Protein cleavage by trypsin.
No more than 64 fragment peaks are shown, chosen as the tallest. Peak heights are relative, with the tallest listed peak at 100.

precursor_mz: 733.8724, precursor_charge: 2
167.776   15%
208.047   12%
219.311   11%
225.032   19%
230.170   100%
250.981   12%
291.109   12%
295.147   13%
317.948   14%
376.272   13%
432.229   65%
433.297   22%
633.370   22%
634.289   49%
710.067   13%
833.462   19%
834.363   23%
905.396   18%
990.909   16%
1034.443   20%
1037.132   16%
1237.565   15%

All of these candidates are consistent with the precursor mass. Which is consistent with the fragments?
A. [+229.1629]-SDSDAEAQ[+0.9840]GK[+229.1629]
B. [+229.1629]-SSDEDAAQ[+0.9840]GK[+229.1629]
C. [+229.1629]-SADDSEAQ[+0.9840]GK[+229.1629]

Answer: A

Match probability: 99%
Interpreted peaks:
230.170,cleaved tag
376.272,y1
432.229,b2
433.297,y2
633.370,y4
634.289,b4
833.462,y6
834.363,b6
905.396,b7
1034.443,b8